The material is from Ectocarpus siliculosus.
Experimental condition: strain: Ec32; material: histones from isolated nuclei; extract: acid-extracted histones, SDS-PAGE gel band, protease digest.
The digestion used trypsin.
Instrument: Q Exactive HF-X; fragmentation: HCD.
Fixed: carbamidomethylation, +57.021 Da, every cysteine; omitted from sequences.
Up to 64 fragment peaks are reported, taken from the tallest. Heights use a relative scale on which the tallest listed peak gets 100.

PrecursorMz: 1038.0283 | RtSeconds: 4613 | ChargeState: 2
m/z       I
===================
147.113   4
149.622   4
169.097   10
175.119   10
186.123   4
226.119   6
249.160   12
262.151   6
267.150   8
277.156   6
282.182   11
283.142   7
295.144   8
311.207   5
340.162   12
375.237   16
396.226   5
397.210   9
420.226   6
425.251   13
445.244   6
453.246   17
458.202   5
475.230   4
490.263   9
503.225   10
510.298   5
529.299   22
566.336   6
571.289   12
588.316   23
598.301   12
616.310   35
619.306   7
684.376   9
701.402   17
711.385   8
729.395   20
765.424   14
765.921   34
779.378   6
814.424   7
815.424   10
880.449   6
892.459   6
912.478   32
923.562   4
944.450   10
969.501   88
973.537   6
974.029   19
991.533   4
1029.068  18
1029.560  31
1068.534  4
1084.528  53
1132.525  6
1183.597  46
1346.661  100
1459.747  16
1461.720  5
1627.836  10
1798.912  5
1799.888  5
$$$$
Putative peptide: LYGGGPAIYVDGPPVEDLSR (0.99)
PTMs: none; Chemical formula: C94H143N23O30; Theoretical neutral mass: 2074.0371 Da; Share of listed intensity explained: 64%; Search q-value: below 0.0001; Source protein: DUSP domain-containing protein (Esi_0207_0016, D7FQQ4); Residues: 504-523
Fragment annotation:
169.097 internal-PA
175.119 y1
226.119 internal-GPA
249.160 a2
262.151 y2
277.156 b2
282.182 internal-PAI
283.142 internal-GGPA
375.237 y3
445.244 internal-PAIY
490.263 y4
588.316 a7
598.301 b7-H2O
616.310 b7
619.306 y5
701.402 a8
711.385 b8-H2O
729.395 b8
814.424 y15++
815.424 y7
892.459 b9
912.478 y8
969.501 y9
991.533 b10
1084.528 y10
1183.597 y11
1346.661 y12
1459.747 y13
1627.836 y15
1798.912 y18